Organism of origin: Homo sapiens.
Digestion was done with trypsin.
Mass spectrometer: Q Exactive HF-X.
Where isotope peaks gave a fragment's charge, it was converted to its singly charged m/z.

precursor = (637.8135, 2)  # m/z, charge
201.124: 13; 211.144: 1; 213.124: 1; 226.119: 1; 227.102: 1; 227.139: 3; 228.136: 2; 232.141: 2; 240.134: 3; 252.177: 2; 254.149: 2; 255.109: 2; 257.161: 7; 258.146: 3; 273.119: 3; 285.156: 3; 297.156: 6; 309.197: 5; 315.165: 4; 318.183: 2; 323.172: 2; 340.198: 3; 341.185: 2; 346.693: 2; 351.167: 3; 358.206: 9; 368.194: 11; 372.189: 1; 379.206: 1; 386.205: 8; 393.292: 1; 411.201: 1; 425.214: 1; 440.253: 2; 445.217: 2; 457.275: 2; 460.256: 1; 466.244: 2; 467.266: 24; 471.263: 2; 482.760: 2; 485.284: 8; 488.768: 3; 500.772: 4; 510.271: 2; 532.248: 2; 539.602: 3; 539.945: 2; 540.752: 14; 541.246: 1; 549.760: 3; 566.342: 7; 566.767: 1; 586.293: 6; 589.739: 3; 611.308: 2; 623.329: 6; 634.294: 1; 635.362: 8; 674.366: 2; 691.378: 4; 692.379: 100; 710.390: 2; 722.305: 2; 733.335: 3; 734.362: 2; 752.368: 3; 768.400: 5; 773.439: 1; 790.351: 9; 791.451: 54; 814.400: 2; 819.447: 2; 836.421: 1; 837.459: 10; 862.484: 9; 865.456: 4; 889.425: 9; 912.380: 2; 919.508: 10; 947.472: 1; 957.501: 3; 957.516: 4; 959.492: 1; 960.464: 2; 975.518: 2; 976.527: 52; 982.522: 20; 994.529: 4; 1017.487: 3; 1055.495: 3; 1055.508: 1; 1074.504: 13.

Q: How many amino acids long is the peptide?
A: Peptide length = 14 residues.

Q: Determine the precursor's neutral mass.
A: By the relation M = (m/z − 1.00728) × 2, M is 1273.612 Da.

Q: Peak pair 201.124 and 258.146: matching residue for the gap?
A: The residue matching the gap of 57.022 is glycine (G), residue mass 57.021.

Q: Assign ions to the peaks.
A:
ion	m/z
y2	252.177
y3	309.197
y5	467.266
y6	566.342
y7	733.335
y8	790.351
y9	889.425
y9++	445.217
y10	960.464
y11	1017.487
y12	1074.504
b2	201.124
b3	258.146
b4	315.165
b5	386.205
y4-NH3	379.206
y7-H3PO4	635.362
y7-H3PO4++	318.183
y8-H3PO4	692.379
y8-H3PO4++	346.693
y9-H3PO4	791.451
y10-H3PO4	862.484
y11-H3PO4	919.508
y11-H3PO4++	460.256
y12-H3PO4	976.527
y12-H3PO4++	488.768
b3-H2O	240.134
b4-H2O	297.156
b5-H2O	368.194
b8-H3PO4	611.308
b9-H3PO4	710.390
a5	358.206
int. LGG	228.136
int. GGAV	285.156

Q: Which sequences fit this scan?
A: SLGGAVGS(ph)VASGAR(+6) [secure]

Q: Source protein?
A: E3 ubiquitin-protein ligase ZNRF2 (ZNRF2, Q8NHG8), residues 82 to 95.

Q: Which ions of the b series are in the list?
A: b2, b3, b4 and b5.

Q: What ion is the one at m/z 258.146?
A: At m/z 258.146 the ion is b3, which denotes the first 3 residues (SLG), charge 1+.